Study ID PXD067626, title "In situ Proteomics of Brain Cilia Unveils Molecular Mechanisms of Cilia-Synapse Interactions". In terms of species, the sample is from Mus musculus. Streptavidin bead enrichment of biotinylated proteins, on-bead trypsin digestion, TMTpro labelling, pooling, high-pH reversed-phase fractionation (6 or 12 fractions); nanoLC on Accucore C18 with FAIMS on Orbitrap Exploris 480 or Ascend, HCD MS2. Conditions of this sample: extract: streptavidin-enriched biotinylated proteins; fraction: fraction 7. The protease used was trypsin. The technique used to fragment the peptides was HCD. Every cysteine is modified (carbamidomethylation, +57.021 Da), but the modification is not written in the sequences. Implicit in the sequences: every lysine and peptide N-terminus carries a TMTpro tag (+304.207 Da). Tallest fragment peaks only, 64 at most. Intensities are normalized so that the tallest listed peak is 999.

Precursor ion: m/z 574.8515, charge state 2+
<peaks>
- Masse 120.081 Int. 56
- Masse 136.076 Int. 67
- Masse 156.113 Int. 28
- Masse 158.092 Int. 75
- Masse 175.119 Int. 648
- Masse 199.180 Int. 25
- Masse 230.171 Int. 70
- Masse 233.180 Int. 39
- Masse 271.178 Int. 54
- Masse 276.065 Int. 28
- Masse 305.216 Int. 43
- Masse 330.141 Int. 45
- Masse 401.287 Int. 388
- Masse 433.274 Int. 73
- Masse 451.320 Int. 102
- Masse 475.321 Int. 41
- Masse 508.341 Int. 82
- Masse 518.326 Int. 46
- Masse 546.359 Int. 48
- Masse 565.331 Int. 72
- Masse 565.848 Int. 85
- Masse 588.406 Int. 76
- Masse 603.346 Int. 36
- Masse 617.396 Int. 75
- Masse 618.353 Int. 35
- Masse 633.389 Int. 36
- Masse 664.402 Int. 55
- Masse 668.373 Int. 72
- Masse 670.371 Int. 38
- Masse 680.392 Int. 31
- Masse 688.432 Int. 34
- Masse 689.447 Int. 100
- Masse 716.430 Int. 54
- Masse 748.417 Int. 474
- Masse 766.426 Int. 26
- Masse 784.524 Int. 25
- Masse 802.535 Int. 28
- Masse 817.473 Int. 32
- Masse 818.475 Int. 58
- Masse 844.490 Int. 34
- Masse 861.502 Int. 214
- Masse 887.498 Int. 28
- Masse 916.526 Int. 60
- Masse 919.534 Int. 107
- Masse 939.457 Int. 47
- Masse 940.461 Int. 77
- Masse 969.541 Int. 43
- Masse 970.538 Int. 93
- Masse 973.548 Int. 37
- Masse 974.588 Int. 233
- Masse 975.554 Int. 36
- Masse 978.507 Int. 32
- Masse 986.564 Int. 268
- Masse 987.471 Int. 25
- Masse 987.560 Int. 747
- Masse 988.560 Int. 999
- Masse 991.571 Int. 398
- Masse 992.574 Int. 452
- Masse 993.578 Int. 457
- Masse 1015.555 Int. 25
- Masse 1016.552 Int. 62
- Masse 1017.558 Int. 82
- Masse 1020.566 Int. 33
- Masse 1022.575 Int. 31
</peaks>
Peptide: QISDLIR
Posterior probability: 0.99
Modifications: only the fixed ones; Molecular formula: C44[13C]7H90N12[15N]2O15; Precursor error: -0.1 ppm; Bonds covered: 6 of 6; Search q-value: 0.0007; Protein: Bridge-like lipid transfer protein family member 1 (Bltp1, A2AAE1); Species: Mus musculus; Residues whose order the peaks leave open: none
Ion assignments: y1 (175.119), b4 (748.417), y3 (401.287), b6 (974.588), b5 (861.502), p-H2O++ (565.848), y1-NH3 (158.092), b1 (433.274), y2-NH3 (271.178), y6 (716.430), b2 (546.359), whole tag (305.216), b3 (633.389), y5 (603.346)